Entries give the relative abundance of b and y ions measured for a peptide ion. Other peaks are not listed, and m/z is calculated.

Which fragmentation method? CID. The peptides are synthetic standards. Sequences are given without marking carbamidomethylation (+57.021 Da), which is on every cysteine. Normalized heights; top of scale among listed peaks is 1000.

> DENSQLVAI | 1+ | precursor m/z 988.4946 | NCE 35
```
• 359.12 — 15 b3,
• 415.29 — 6 y4,
• 446.15 — 12 b4,
• 543.35 — 33 y5,
• 574.21 — 57 b5,
• 630.38 — 14 y6,
• 687.29 — 340 b6,
• 744.43 — 31 y7,
• 786.36 — 1000 b7,
• 857.40 — 941 b8,
• 873.47 — 1 y8
```

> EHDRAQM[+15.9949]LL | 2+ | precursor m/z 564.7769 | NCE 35
```
• 245.19 — 81 y2,
• 267.11 — 54 b2,
• 305.14 — 3 b5 2+,
• 369.17 — 13 b6 2+,
• 374.21 — 15 y6 2+,
• 382.14 — 43 b3,
• 392.22 — 124 y3,
• 442.69 — 410 b7 2+,
• 499.23 — 1000 b8 2+,
• 500.26 — 84 y8 2+,
• 520.28 — 82 y4,
• 538.24 — 46 b4,
• 591.32 — 54 y5,
• 609.27 — 38 b5,
• 737.33 — 91 b6,
• 747.42 — 44 y6,
• 862.45 — 107 y7,
• 884.37 — 50 b7,
• 997.45 — 6 b8
```

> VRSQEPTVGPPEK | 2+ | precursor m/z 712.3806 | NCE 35
```
• 256.18 — 50 b2,
• 276.16 — 40 y2,
• 343.21 — 56 b3,
• 364.20 — 4 y7 2+,
• 373.21 — 187 y3,
• 399.71 — 4 b7 2+,
• 449.24 — 18 b8 2+,
• 470.26 — 517 y4,
• 471.27 — 240 b4,
• 477.25 — 26 y9 2+,
• 526.28 — 105 b10 2+,
• 527.28 — 877 y5,
• 541.28 — 65 y10 2+,
• 600.31 — 863 b5,
• 626.35 — 195 y6,
• 639.33 — 81 b12 2+,
• 662.85 — 178 y12 2+,
• 697.36 — 224 b6,
• 798.41 — 137 b7,
• 824.45 — 702 y8,
• 897.48 — 1000 b8,
• 953.49 — 46 y9,
• 954.50 — 922 b9,
• 1051.55 — 113 b10,
• 1081.55 — 53 y10,
• 1168.58 — 208 y11,
• 1277.65 — 282 b12
```

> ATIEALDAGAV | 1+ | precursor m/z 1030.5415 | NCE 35
```
• 317.18 — 1 y4,
• 415.22 — 10 b4,
• 432.21 — 1 y5,
• 486.26 — 19 b5,
• 545.29 — 18 y6,
• 599.34 — 51 b6,
• 616.33 — 17 y7,
• 714.37 — 101 b7,
• 745.37 — 19 y8,
• 785.40 — 184 b8,
• 842.43 — 274 b9,
• 858.46 — 8 y9,
• 913.46 — 1000 b10,
• 959.50 — 1 y10
```

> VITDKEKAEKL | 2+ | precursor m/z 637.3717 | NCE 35
```
• 213.16 — 55 b2,
• 260.20 — 90 y2,
• 314.21 — 31 b3,
• 389.24 — 8 y3,
• 423.26 — 41 y7 2+,
• 429.23 — 53 b4,
• 443.26 — 3 b8 2+,
• 460.28 — 57 y4,
• 480.77 — 46 y8 2+,
• 507.78 — 23 b9 2+,
• 531.30 — 354 y9 2+,
• 557.33 — 50 b5,
• 571.82 — 1000 b10 2+,
• 588.37 — 216 y5,
• 686.37 — 29 b6,
• 717.41 — 79 y6,
• 814.47 — 40 b7,
• 845.51 — 151 y7,
• 885.50 — 49 b8,
• 960.54 — 47 y8,
• 1014.55 — 151 b9,
• 1061.58 — 241 y9,
• 1174.67 — 5 y10
```

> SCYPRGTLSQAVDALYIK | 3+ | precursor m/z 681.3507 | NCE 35
```
• 212.13 — 11 y3 2+,
• 248.07 — 83 b2,
• 260.20 — 40 y2,
• 304.19 — 25 y5 2+,
• 332.65 — 13 b5 2+,
• 361.16 — 21 b6 2+,
• 361.71 — 21 y6 2+,
• 411.13 — 87 b3,
• 411.24 — 87 y7 2+,
• 423.26 — 195 y3,
• 446.76 — 28 y8 2+,
• 468.22 — 78 b8 2+,
• 508.19 — 21 b4,
• 510.79 — 68 y9 2+,
• 511.74 — 120 b9 2+,
• 536.34 — 109 y4,
• 554.31 — 73 y10 2+,
• 575.77 — 336 b10 2+,
• 607.38 — 198 y5,
• 610.85 — 82 y11 2+,
• 611.29 — 562 b11 2+,
• 660.82 — 499 b12 2+,
• 664.29 — 353 b5,
• 689.88 — 36 y13 2+,
• 718.34 — 116 b13 2+,
• 721.31 — 39 b6,
• 722.41 — 561 y6,
• 753.85 — 165 b14 2+,
• 810.40 — 351 b15 2+,
• 816.46 — 548 y15 2+,
• 821.48 — 719 y7,
• 822.36 — 272 b7,
• 891.93 — 178 b16 2+,
• 892.51 — 499 y8,
• 897.99 — 1000 y16 2+,
• 935.44 — 146 b8,
• 948.47 — 161 b17 2+,
• 978.01 — 18 y17 2+,
• 1020.57 — 74 y9,
• 1022.47 — 70 b9,
• 1107.60 — 70 y10,
• 1150.53 — 21 b10,
• 1220.69 — 7 y11,
• 1221.57 — 24 b11,
• 1320.64 — 8 b12,
• 1506.70 — 2 b14,
• 1534.86 — 2 y14,
• 1619.78 — 1 b15
```

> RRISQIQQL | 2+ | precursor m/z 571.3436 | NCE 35
```
• 257.17 — 102 b4 2+,
• 260.16 — 150 y2,
• 313.21 — 193 b2,
• 321.20 — 127 b5 2+,
• 377.74 — 206 b6 2+,
• 388.22 — 50 y3,
• 426.29 — 62 b3,
• 441.77 — 1000 b7 2+,
• 493.29 — 17 y8 2+,
• 501.30 — 66 y4,
• 505.80 — 887 b8 2+,
• 513.33 — 47 b4,
• 629.36 — 20 y5,
• 641.38 — 72 b5,
• 716.39 — 47 y6,
• 754.47 — 138 b6,
• 829.48 — 20 y7,
• 882.53 — 138 b7,
• 985.58 — 80 y8,
• 1010.59 — 1 b8
```